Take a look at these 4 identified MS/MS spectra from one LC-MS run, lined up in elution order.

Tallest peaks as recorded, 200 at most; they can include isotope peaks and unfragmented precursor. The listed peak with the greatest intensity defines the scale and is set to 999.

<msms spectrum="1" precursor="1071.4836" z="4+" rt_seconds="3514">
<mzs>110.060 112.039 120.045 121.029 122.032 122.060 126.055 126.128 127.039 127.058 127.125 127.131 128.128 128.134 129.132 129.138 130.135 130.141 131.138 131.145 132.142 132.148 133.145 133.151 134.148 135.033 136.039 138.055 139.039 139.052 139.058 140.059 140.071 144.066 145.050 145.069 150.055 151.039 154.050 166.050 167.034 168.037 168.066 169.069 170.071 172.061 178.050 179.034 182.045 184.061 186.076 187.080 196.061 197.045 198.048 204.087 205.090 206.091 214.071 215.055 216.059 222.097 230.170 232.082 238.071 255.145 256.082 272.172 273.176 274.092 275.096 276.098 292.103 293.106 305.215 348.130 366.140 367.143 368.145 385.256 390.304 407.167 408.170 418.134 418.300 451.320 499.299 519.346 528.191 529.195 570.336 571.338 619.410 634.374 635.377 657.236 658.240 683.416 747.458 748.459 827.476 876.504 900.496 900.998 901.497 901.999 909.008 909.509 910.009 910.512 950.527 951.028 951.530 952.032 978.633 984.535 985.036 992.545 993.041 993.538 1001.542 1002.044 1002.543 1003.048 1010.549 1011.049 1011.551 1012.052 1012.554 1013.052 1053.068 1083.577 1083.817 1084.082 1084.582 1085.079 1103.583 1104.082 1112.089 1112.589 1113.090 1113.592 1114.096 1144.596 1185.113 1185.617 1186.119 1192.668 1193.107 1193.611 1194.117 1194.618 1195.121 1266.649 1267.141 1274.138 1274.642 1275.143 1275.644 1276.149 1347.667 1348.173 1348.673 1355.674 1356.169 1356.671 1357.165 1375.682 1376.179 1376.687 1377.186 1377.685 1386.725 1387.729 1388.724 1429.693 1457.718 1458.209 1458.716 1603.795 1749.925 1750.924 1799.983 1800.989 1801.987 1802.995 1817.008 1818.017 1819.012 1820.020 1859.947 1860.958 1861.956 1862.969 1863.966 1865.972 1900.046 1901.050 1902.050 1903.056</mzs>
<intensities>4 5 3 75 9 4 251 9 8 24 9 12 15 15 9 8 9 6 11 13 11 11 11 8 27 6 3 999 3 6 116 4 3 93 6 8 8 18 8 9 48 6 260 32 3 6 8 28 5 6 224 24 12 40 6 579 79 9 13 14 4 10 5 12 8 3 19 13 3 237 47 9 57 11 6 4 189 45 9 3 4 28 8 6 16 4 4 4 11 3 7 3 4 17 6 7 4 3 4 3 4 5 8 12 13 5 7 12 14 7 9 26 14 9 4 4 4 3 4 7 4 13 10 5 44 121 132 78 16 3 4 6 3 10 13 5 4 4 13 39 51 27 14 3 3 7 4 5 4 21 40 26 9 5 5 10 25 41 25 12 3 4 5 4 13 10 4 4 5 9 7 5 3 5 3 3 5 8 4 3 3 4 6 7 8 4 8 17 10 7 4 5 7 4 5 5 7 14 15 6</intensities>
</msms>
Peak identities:
* 272.17 = y2
* 418.30 = b1
* 634.37 = b3
* 138.06 = ox HexNAc fragment
* 144.07 = ox HexNAc fragment
* 168.07 = ox HexNAc-2H2O
* 186.08 = ox HexNAc-H2O
* 204.09 = ox HexNAc
* 274.09 = ox NeuAc-H2O
* 292.10 = ox NeuAc
* 366.14 = ox HexHexNAc
* 528.19 = ox Hex2HexNAc
* 1010.55 = Y1^2
* 1112.09 = Y2^2
* 1274.14 = Y4^2
* 305.22 = cleaved tag
* 126.13 = reporter ion
* 127.13 = reporter ion
* 127.13 = reporter ion
* 128.13 = reporter ion
* 128.13 = reporter ion
* 129.13 = reporter ion
* 129.14 = reporter ion
* 130.14 = reporter ion
* 130.14 = reporter ion
* 131.14 = reporter ion
* 131.15 = reporter ion
* 132.14 = reporter ion
* 132.15 = reporter ion
* 133.15 = reporter ion
* 133.15 = reporter ion
* 134.15 = reporter ion
* 139.06 = ox HexNAc fragment 13C
* 145.07 = ox HexNAc fragment 13C
* 169.07 = ox HexNAc-2H2O 13C
* 170.07 = ox HexNAc-2H2O 13C2
* 187.08 = ox HexNAc-H2O 13C
* 205.09 = ox HexNAc 13C
* 206.09 = ox HexNAc 13C2
* 273.18 = y2 13C
* 275.10 = ox NeuAc-H2O 13C
* 276.10 = ox NeuAc-H2O 13C2
* 293.11 = ox NeuAc 13C
* 367.14 = ox HexHexNAc 13C
* 368.15 = ox HexHexNAc 13C2
* 529.20 = ox Hex2HexNAc 13C
* 635.38 = b3 13C
* 1274.64 = Y4^2 13C
* 1275.14 = Y4^2 13C2
* 1275.64 = Y4^2 13C3
Candidate sequences:
#1 (tmtpro)-ITDIENGSLANIPR plus an N-glycan near 2466 Da; its composition is open 90%
Neutral mass: 4281.905 Da

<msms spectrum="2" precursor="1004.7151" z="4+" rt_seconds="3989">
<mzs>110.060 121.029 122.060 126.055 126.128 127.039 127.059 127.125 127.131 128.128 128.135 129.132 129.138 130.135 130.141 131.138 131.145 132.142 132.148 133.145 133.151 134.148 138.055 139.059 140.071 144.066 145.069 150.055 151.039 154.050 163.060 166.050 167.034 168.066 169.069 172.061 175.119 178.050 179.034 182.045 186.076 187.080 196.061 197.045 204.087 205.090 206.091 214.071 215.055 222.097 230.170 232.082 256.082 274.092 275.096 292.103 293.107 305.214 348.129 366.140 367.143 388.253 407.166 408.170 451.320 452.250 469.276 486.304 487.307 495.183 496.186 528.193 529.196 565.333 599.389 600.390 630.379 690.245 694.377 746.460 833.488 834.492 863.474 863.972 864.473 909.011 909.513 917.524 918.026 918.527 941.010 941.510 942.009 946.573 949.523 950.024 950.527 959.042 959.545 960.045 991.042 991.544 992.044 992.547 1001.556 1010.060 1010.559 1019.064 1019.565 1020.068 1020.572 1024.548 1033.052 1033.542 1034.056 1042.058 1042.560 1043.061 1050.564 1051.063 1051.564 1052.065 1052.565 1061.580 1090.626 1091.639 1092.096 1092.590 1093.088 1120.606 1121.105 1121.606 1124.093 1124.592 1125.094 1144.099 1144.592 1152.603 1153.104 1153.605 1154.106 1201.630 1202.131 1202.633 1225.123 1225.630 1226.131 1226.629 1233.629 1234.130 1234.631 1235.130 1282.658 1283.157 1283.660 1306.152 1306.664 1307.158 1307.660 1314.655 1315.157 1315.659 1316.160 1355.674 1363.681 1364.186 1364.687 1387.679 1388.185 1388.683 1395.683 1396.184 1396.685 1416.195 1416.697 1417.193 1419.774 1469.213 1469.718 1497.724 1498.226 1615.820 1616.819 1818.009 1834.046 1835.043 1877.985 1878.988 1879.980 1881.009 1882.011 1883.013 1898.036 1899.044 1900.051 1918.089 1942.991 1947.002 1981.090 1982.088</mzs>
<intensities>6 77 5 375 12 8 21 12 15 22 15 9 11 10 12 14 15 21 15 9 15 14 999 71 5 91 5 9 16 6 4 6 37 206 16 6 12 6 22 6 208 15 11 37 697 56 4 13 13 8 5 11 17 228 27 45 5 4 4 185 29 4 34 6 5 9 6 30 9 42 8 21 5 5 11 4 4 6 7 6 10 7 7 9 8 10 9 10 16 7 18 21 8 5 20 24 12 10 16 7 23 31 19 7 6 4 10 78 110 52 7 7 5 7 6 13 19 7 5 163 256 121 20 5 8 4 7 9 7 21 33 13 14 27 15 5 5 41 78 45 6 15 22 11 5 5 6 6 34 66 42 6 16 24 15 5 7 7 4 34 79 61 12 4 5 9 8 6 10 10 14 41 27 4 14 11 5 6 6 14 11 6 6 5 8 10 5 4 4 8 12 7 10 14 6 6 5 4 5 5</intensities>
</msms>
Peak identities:
* 175.12 = y1
* 486.30 = y4
* 599.39 = y5
* 1152.60 = b8
* 630.38 = b3-CH4SO
* 1001.56 = b7-CH4SO
* 1124.59 = a8
* 138.06 = ox HexNAc fragment
* 144.07 = ox HexNAc fragment
* 168.07 = ox HexNAc-2H2O
* 186.08 = ox HexNAc-H2O
* 204.09 = ox HexNAc
* 366.14 = ox HexHexNAc
* 528.19 = ox Hex2HexNAc
* 949.52 = Y0^2
* 1051.06 = Y1^2
* 1124.09 = Y1+Fuc^2
* 1233.63 = Y3^2
* 1314.66 = Y4^2
* 1395.68 = Y5^2
* 305.21 = cleaved tag
* 126.13 = reporter ion
* 127.13 = reporter ion
* 127.13 = reporter ion
* 128.13 = reporter ion
* 128.14 = reporter ion
* 129.13 = reporter ion
* 129.14 = reporter ion
* 130.14 = reporter ion
* 130.14 = reporter ion
* 131.14 = reporter ion
* 131.15 = reporter ion
* 132.14 = reporter ion
* 132.15 = reporter ion
* 133.15 = reporter ion
* 133.15 = reporter ion
* 134.15 = reporter ion
* 139.06 = ox HexNAc fragment 13C
* 145.07 = ox HexNAc fragment 13C
* 169.07 = ox HexNAc-2H2O 13C
* 187.08 = ox HexNAc-H2O 13C
* 205.09 = ox HexNAc 13C
* 206.09 = ox HexNAc 13C2
* 367.14 = ox HexHexNAc 13C
* 487.31 = y4 13C
* 529.20 = ox Hex2HexNAc 13C
* 600.39 = y5 13C
* 950.02 = Y0^2 13C
* 950.53 = Y0^2 13C2
* 1051.56 = Y1^2 13C
* 1052.07 = Y1^2 13C2
* 1052.57 = Y1^2 13C3
* 1153.61 = b8 13C
* 1234.13 = Y3^2 13C
* 1234.63 = Y3^2 13C2
* 1235.13 = Y3^2 13C3
* 1315.16 = Y4^2 13C
* 1315.66 = Y4^2 13C2
* 1316.16 = Y4^2 13C3
* 1396.18 = Y5^2 13C
* 1396.69 = Y5^2 13C2
Candidate sequences:
#1 (tmtpro)-M(ox)IENGSLSFLPTLR carrying about 2118 Da of N-glycan of unsettled composition 90%
Neutral mass: 4014.831 Da

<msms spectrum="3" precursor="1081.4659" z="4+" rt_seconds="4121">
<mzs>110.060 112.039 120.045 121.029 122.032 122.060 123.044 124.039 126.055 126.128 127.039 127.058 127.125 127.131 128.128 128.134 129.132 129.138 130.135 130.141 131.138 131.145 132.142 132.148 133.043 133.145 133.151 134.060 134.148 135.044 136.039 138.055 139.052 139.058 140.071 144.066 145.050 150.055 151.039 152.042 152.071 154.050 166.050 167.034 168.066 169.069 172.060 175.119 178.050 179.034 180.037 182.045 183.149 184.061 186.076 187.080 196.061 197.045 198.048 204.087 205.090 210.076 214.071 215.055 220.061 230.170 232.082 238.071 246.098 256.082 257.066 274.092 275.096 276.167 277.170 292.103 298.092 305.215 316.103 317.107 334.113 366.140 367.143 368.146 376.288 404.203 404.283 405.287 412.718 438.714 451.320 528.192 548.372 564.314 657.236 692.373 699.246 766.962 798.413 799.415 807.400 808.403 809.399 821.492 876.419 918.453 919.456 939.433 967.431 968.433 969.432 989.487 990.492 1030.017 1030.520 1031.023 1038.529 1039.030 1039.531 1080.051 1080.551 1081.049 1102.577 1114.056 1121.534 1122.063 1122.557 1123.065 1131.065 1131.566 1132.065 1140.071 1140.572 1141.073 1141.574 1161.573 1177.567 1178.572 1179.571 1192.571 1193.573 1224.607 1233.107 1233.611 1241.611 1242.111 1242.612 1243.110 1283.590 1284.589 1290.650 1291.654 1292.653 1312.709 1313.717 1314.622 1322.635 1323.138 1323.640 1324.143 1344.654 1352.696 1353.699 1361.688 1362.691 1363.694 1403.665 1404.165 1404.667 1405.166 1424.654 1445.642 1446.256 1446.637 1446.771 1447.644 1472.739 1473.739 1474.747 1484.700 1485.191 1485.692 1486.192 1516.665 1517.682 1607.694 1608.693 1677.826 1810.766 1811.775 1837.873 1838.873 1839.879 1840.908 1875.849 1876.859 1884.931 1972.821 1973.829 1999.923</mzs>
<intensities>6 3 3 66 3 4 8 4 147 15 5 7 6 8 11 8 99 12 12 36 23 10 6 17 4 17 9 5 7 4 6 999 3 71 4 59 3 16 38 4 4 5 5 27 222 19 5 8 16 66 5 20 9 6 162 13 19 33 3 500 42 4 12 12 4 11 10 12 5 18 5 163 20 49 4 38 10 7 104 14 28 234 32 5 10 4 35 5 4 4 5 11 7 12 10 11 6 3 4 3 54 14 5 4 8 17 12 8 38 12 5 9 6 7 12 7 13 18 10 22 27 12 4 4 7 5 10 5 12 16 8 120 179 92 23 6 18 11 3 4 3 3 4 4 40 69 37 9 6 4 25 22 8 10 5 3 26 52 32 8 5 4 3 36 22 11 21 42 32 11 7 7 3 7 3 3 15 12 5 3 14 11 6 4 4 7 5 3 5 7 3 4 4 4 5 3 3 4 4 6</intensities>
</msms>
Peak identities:
* 276.17 = y2
* 404.28 = b1
* 564.31 = b2
* 692.37 = b3
* 807.40 = b4
* 967.43 = b5
* 1177.57 = b7
* 1290.65 = b8
* 1361.69 = b9
* 939.43 = a5
* 138.06 = ox HexNAc fragment
* 144.07 = ox HexNAc fragment
* 168.07 = ox HexNAc-2H2O
* 186.08 = ox HexNAc-H2O
* 204.09 = ox HexNAc
* 274.09 = ox NeuAc-H2O
* 292.10 = ox NeuAc
* 366.14 = ox HexHexNAc
* 528.19 = ox Hex2HexNAc
* 1038.53 = Y0^2
* 1140.07 = Y1^2
* 1241.61 = Y2^2
* 1322.64 = Y3^2
* 1403.67 = Y4^2
* 133.04 = imm. C(cam)
* 305.22 = cleaved tag
* 126.13 = reporter ion
* 127.13 = reporter ion
* 127.13 = reporter ion
* 128.13 = reporter ion
* 128.13 = reporter ion
* 129.13 = reporter ion
* 129.14 = reporter ion
* 130.14 = reporter ion
* 130.14 = reporter ion
* 131.14 = reporter ion
* 131.15 = reporter ion
* 132.14 = reporter ion
* 132.15 = reporter ion
* 133.15 = reporter ion
* 133.15 = reporter ion
* 134.15 = reporter ion
* 139.06 = ox HexNAc fragment 13C
* 169.07 = ox HexNAc-2H2O 13C
* 187.08 = ox HexNAc-H2O 13C
* 205.09 = ox HexNAc 13C
* 275.10 = ox NeuAc-H2O 13C
* 277.17 = y2 13C
* 367.14 = ox HexHexNAc 13C
* 368.15 = ox HexHexNAc 13C2
* 405.29 = b1 13C
* 808.40 = b4 13C
* 809.40 = b4 13C2
* 968.43 = b5 13C
* 969.43 = b5 13C2
* 1039.03 = Y0^2 13C
* 1039.53 = Y0^2 13C2
* 1140.57 = Y1^2 13C
* 1141.07 = Y1^2 13C2
* 1141.57 = Y1^2 13C3
* 1178.57 = b7 13C
* 1179.57 = b7 13C2
* 1242.11 = Y2^2 13C
* 1242.61 = Y2^2 13C2
* 1243.11 = Y2^2 13C3
* 1291.65 = b8 13C
* 1292.65 = b8 13C2
* 1323.14 = Y3^2 13C
* 1323.64 = Y3^2 13C2
* 1324.14 = Y3^2 13C3
* 1362.69 = b9 13C
* 1363.69 = b9 13C2
* 1404.17 = Y4^2 13C
* 1404.67 = Y4^2 13C2
* 1405.17 = Y4^2 13C3
Candidate sequences:
#1 (tmtpro)-VC(cam)QDC(cam)PLLAPLN(HexNAc5Hex4NeuAc2)DTR as its M+1 isotope 90%
Calculated monoisotopic mass: 4320.8454 Da | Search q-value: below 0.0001 | Protein's organism: Homo sapiens | Neutral mass: 4321.834 Da (M+1 peak) | Order not shown by the fragments: P6-L7, P10-D13, T14-R15

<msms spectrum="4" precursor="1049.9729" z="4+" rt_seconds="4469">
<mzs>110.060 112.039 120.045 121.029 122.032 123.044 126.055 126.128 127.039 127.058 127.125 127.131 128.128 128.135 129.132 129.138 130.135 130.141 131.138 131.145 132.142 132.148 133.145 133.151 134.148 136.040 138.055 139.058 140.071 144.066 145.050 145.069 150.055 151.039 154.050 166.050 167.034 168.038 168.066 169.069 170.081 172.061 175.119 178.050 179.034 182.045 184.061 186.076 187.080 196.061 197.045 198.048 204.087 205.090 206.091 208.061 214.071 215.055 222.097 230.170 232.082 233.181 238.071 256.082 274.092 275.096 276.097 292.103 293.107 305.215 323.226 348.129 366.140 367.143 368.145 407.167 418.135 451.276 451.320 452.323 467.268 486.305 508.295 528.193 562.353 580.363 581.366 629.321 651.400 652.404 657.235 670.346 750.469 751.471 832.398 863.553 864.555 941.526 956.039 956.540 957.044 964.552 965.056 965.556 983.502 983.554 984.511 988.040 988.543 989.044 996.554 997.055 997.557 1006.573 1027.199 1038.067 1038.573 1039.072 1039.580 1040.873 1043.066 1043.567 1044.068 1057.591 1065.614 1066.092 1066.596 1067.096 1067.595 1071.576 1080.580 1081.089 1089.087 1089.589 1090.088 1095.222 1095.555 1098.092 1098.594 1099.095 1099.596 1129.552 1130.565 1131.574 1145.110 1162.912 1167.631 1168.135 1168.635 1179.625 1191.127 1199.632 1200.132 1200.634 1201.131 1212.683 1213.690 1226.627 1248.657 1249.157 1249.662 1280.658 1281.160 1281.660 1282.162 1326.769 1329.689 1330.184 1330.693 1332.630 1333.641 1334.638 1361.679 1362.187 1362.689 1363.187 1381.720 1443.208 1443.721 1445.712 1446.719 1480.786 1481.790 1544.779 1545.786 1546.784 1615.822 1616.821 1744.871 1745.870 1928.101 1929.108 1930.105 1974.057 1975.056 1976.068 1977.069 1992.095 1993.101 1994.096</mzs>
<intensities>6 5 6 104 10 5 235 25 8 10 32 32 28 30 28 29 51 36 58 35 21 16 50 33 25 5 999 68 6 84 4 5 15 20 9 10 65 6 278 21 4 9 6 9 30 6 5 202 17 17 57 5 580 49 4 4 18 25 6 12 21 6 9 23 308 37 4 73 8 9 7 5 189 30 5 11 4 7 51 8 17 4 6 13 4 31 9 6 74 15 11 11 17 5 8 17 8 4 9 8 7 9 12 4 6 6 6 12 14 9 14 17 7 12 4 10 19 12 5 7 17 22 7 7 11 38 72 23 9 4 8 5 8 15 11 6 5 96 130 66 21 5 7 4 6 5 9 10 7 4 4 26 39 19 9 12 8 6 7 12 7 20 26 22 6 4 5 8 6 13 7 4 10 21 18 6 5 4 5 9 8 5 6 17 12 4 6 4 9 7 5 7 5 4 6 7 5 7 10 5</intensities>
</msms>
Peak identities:
* 451.32 = y1
* 580.36 = y2
* 651.40 = y3
* 750.47 = y4
* 863.55 = y5
* 1065.61 = y7
* 1212.68 = y8
* 562.35 = y2-H2O
* 138.06 = ox HexNAc fragment
* 144.07 = ox HexNAc fragment
* 168.07 = ox HexNAc-2H2O
* 186.08 = ox HexNAc-H2O
* 204.09 = ox HexNAc
* 274.09 = ox NeuAc-H2O
* 292.10 = ox NeuAc
* 366.14 = ox HexHexNAc
* 528.19 = ox Hex2HexNAc
* 657.24 = ox HexHexNAcNeuAc
* 996.55 = Y0^2
* 1098.09 = Y1^2
* 1199.63 = Y2^2
* 1280.66 = Y3^2
* 305.22 = cleaved tag
* 126.13 = reporter ion
* 127.13 = reporter ion
* 127.13 = reporter ion
* 128.13 = reporter ion
* 128.14 = reporter ion
* 129.13 = reporter ion
* 129.14 = reporter ion
* 130.14 = reporter ion
* 130.14 = reporter ion
* 131.14 = reporter ion
* 131.15 = reporter ion
* 132.14 = reporter ion
* 132.15 = reporter ion
* 133.15 = reporter ion
* 133.15 = reporter ion
* 134.15 = reporter ion
* 139.06 = ox HexNAc fragment 13C
* 145.07 = ox HexNAc fragment 13C
* 169.07 = ox HexNAc-2H2O 13C
* 187.08 = ox HexNAc-H2O 13C
* 205.09 = ox HexNAc 13C
* 275.10 = ox NeuAc-H2O 13C
* 276.10 = ox NeuAc-H2O 13C2
* 293.11 = ox NeuAc 13C
* 367.14 = ox HexHexNAc 13C
* 368.15 = ox HexHexNAc 13C2
* 452.32 = y1 13C
* 581.37 = y2 13C
* 652.40 = y3 13C
* 751.47 = y4 13C
* 864.56 = y5 13C
* 997.06 = Y0^2 13C
* 997.56 = Y0^2 13C2
* 1098.59 = Y1^2 13C
* 1099.10 = Y1^2 13C2
* 1099.60 = Y1^2 13C3
* 1200.13 = Y2^2 13C
* 1200.63 = Y2^2 13C2
* 1201.13 = Y2^2 13C3
* 1213.69 = y8 13C
* 1281.16 = Y3^2 13C
* 1281.66 = Y3^2 13C2
* 1282.16 = Y3^2 13C3
Candidate sequences:
#1 (tmtpro)-N(HexNAc4Hex5NeuAc2)M(ox)TLFSDLVAEK(tmtpro) 90%
Calculated monoisotopic mass: 4195.8619 Da | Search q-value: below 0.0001 | Protein's organism: Homo sapiens | Neutral mass: 4195.862 Da | Order not shown by the fragments: N1-L4, S6-D7

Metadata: Source species: Homo sapiens. Sample details: material: aortic valve leaflet; extract: guanidine HCl extract, glycopeptide enriched (HILIC-Z); multiplexed groups: control valve, noncalcified and calcified regions of diseased valve, pooled reference. Proteins were digested with trypsin. MS2 spectra: HCD, acquired on Orbitrap Ascend.